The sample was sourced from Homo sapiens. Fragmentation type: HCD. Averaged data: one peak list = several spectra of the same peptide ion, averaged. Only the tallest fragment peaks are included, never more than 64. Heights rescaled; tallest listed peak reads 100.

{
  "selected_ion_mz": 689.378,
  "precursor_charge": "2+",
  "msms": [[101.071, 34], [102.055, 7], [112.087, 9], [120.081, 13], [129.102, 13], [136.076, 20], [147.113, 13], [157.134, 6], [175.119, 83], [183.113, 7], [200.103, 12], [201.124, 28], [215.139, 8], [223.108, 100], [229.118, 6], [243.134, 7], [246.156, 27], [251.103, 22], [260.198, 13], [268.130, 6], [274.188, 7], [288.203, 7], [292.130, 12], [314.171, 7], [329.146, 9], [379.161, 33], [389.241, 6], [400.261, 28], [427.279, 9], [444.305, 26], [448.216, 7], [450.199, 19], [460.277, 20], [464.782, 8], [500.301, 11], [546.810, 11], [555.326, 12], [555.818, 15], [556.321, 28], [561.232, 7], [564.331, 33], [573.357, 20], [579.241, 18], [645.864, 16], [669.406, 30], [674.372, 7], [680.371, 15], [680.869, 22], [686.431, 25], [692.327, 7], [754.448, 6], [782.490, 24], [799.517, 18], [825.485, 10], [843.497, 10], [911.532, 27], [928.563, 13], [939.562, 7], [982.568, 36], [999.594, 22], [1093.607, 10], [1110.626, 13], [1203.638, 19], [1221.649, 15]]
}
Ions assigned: 223.108 is a2 | 175.119 is y1 | 982.568 is y8-17 | 101.071 is Imm-Q | 564.331 is y9^2+ | 379.161 is b3 | 669.406 is y5-17 | 400.261 is y6^2+ | 556.321 is y4-17 | 911.532 is y7-17 | 444.305 is y3 | 686.431 is y5 | 782.490 is y6-17 | 999.594 is y8 | 251.103 is b2 | 680.869 is prec-17^2+ | 136.076 is Imm-Y | 450.199 is b4 | 1203.638 is b10 | 579.241 is b5 | 799.517 is y6 | 645.864 is y10^2+ | 555.818 is y9-17^2+ | 680.371 is prec-18^2+ | 1110.626 is y9-17 | 928.563 is y7 | 200.103 is internal QA | 292.130 is internal YQ | 500.301 is y8^2+ | 329.146 is internal QAE | 427.279 is y3-17 | 112.087 is Imm-R-17 | 215.139 is internal EI-28 | 464.782 is y7^2+ | 314.171 is internal AEI | 102.055 is Imm-E | 692.327 is b6 | 561.232 is b5-18 | 243.134 is internal EI
Potential peptides:
1. SYQAEIIELRR	firm
Modifications: none; Chemical formula: C60H100N18O19; Calculated monoisotopic mass: 1376.7412 Da; Backbone bonds with an ion: 8 of 10; Order taken from the database: I7-E8, L9-R10